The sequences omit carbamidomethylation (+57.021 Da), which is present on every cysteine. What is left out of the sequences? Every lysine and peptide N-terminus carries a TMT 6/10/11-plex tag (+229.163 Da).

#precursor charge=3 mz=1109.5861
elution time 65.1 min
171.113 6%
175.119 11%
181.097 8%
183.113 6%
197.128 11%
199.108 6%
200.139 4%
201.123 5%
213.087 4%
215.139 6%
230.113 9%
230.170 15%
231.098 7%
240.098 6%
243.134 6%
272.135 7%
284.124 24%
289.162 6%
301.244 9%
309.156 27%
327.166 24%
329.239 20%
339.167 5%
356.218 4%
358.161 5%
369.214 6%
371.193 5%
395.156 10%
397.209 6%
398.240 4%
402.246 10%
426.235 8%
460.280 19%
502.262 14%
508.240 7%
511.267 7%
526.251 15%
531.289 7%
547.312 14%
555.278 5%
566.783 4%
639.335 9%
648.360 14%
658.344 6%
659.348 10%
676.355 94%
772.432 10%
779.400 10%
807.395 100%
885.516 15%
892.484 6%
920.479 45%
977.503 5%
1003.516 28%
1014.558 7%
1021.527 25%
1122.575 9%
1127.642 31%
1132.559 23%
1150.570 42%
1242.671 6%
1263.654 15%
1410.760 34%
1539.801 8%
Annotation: 175.12 is y1 | 289.16 is y2 | 402.25 is y3 | 531.29 is y4 | 659.35 is y5 | 772.43 is y6 | 885.52 is y7 | 1014.56 is y8 | 1127.64 is y9 | 1242.67 is y10 | 1410.76 is y12 | 1539.80 is y13 | 329.24 is b1 | 460.28 is b2 | 547.31 is b3 | 676.36 is b4 | 807.40 is b5 | 920.48 is b6 | 1021.53 is b7 | 1150.57 is b8 | 1263.65 is b9 | 272.14 is y2-NH3 | 658.34 is b4-H2O | 1003.52 is b7-H2O | 1132.56 is b8-H2O | 301.24 is a1 | 648.36 is a4 | 779.40 is a5 | 892.48 is a6 | 1122.58 is a8 | 171.11 is PT-CO internal | 181.10 is PT-H2O internal | 197.13 is VP internal | 199.11 is PT internal | 213.09 is TE-H2O internal | 215.14 is LT internal | 230.11 is TQ internal | 231.10 is TE internal | 243.13 is EL internal | 284.12 is PAD internal | 309.16 is PTQ-H2O internal | 327.17 is PTQ internal | 356.22 is LEL internal | 358.16 is DLE internal | 371.19 is LQE internal | 397.21 is VEPA internal | 426.24 is VPTQ internal | 526.25 is PADLE internal | 555.28 is PTQVE internal | 639.34 is PADLEL internal | 230.17 is whole tag
Best candidate: VMSEMLTELVPTQVEPADLELLQELNR
Certainty: 0.99
Mods: only the fixed ones; Precursor error: +0.4 ppm; Protein's organism: Rattus norvegicus; Measured neutral mass: 3325.736 Da; Residues whose order the peaks leave open: V10-V14, P16-A17

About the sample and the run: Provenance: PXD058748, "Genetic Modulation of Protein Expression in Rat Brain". The sample material stems from Rattus norvegicus. Conditions of this sample: material: whole brain. Proteolytic enzyme: trypsin. Spectra were recorded on Orbitrap Fusion using HCD fragmentation.